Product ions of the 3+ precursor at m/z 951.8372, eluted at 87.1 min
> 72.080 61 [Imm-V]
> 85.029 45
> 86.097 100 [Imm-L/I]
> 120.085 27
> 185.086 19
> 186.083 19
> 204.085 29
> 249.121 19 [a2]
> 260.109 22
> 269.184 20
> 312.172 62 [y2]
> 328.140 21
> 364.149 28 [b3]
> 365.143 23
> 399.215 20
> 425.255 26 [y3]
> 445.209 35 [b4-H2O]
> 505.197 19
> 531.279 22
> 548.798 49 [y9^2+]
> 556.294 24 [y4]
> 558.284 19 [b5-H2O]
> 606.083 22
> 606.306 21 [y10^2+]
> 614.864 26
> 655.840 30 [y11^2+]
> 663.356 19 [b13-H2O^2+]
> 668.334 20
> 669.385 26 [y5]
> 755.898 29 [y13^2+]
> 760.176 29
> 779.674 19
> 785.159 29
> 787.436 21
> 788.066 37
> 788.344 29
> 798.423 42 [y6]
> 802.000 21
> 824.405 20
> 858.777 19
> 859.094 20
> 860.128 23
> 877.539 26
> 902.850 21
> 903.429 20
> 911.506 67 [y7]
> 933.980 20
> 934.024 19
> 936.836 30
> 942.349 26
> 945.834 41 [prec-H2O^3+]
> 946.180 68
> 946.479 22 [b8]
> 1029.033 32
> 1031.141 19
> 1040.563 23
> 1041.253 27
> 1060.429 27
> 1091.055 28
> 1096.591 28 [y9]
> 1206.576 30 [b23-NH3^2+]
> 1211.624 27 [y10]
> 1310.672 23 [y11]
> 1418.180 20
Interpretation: EFSVLVDRPVGGSSIVDGQIELMLHR
Estimated confidence: 0.90
Share of listed intensity explained: 45% | Bond coverage: 12 of 25 | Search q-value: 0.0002 | Protein match: Lysosomal alpha-mannosidase (L484_008686, W9R0K3) | Neutral mass: 2852.490 Da | Order taken from the database: E1-S3, V4-R8, P9-S13, S14-I15, G18-Q19, H25-R26

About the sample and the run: The biological source of the sample is Morus alba. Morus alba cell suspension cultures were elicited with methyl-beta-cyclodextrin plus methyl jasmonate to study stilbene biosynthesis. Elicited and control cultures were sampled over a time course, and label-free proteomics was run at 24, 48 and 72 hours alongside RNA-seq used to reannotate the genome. Sample conditions: material: suspension culture cells; extract: total protein, phenol extraction, tryptic digest; time: 24 h. Enzymatic digestion was performed using trypsin. The instrument in this experiment was 6550 iFunnel Q-TOF LC/MS; ions were fragmented by CID.